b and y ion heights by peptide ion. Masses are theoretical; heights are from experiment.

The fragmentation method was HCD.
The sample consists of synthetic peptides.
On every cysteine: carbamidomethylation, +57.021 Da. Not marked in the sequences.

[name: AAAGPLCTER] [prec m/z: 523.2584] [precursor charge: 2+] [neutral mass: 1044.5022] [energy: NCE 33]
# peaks
143.081 = 371 b2+
175.119 = 999 y1+
214.119 = 172 b3+
271.140 = 60 b4+
388.192 = 510 y6++
405.209 = 112 y3+
416.703 = 290 y7++
452.221 = 211 y8++
487.740 = 58 y9++
565.240 = 211 y4+
678.324 = 145 y5+
775.377 = 359 y6+
832.398 = 361 y7+
903.435 = 283 y8+
$$$$

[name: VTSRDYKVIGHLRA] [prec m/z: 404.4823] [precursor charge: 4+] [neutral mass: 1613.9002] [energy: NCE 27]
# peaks
201.123 = 32 b2+
246.156 = 19 y2+
248.653 = 64 y4++
277.164 = 66 y5++
333.706 = 133 y6++
352.882 = 328 y9+++
359.240 = 83 y3+
383.240 = 141 y7++
425.725 = 145 b7++
447.288 = 98 y8++
457.258 = 31 b12+++
472.269 = 313 y12+++
475.259 = 16 b8++
496.299 = 70 y4+
505.951 = 999 y13+++
528.819 = 57 y9++
553.320 = 356 y5+
559.283 = 264 b5+
666.405 = 251 y6+
765.473 = 66 y7+
850.442 = 46 b7+
$$$$

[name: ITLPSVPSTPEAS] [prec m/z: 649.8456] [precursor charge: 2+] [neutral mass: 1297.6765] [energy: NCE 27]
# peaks
106.050 = 19 y1+
177.087 = 50 y2+
215.139 = 37 b2+
306.130 = 16 y3+
328.223 = 13 b3+
403.182 = 424 y4+
504.230 = 54 y5+
611.376 = 182 b6+
688.315 = 999 y7+
896.509 = 27 b9+
971.468 = 34 y10+
1122.604 = 21 b11+
$$$$

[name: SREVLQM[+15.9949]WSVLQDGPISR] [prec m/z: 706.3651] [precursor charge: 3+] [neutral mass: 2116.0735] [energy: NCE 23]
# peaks
175.119 = 43 y1+
244.140 = 15 b2+
262.151 = 278 y2+
386.701 = 156 y7++
430.718 = 173 b7++
443.243 = 303 y8++
472.288 = 166 y4+
492.777 = 99 y9++
523.758 = 229 b8++
529.309 = 619 y5+
536.293 = 74 y10++
567.274 = 355 b9++
585.336 = 123 b5+
616.808 = 391 b10++
629.333 = 81 y11++
644.336 = 799 y6+
673.350 = 470 b11++
702.851 = 67 y12++
713.394 = 206 b6+
737.380 = 231 b12++
766.880 = 45 y13++
772.395 = 999 y7+
794.893 = 184 b13++
823.404 = 106 b14++
823.422 = 106 y14++
860.429 = 233 b7+
885.479 = 860 y8+
928.472 = 87 b16++
984.547 = 297 y9+
1046.509 = 128 b8+
1071.579 = 246 y10+
1133.541 = 133 b9+
1232.609 = 351 b10+
1257.659 = 72 y11+
1345.693 = 99 b11+
$$$$

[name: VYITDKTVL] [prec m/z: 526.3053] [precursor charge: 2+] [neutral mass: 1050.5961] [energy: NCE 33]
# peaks
132.102 = 237 y1+
231.170 = 41 y2+
263.139 = 999 b2+
376.223 = 52 b3+
460.313 = 95 y4+
575.340 = 189 y5+
592.298 = 30 b5+
676.388 = 564 y6+
789.472 = 511 y7+
821.440 = 274 b7+
920.509 = 41 b8+
952.535 = 125 y8+
$$$$

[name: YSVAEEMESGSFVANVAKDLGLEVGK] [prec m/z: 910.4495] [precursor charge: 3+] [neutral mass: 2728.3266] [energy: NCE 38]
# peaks
147.113 = 235 y1+
204.134 = 855 y2+
251.103 = 999 b2+
303.203 = 635 y3+
350.171 = 247 b3+
421.208 = 121 b4+
432.245 = 337 y4+
545.329 = 122 y5+
550.251 = 65 b5+
602.351 = 351 y6+
657.375 = 84 y13++
679.293 = 24 b6+
706.909 = 41 y14++
715.435 = 279 y7+
780.443 = 26 y15++
830.462 = 241 y8+
852.470 = 31 y17++
895.986 = 49 y18++
958.557 = 186 y9+
1029.594 = 279 y10+
1128.662 = 105 y11+
1242.705 = 142 y12+
1313.742 = 252 y13+
1412.811 = 72 y14+
1559.879 = 43 y15+
1703.933 = 22 y17+
1790.965 = 27 y18+
$$$$

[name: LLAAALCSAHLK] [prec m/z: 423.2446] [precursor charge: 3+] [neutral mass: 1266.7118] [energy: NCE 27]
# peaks
147.113 = 223 y1+
227.175 = 422 b2+
260.197 = 121 y2+
298.213 = 101 b3+
358.181 = 135 y6++
369.250 = 49 b4+
397.256 = 127 y3+
414.723 = 352 y7++
440.287 = 96 b5+
450.242 = 499 y8++
468.293 = 75 y4+
485.761 = 312 y9++
521.279 = 608 y10++
555.325 = 385 y5+
577.821 = 170 y11++
715.356 = 999 y6+
828.440 = 469 y7+
899.477 = 395 y8+
970.514 = 124 y9+
$$$$

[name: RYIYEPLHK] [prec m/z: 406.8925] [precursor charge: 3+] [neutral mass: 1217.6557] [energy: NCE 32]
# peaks
142.589 = 2 y2++
147.113 = 68 y1+
217.132 = 3 b3++
247.658 = 145 y4++
284.172 = 534 y2+
298.663 = 2 b4++
312.179 = 1 y5++
320.172 = 342 b2+
363.184 = 1 b5++
397.256 = 139 y3+
433.256 = 999 b3+
494.309 = 439 y4+
536.782 = 1 b8++
596.319 = 519 b4+
623.351 = 23 y5+
725.362 = 93 b5+
786.414 = 15 y6+
935.499 = 7 b7+
$$$$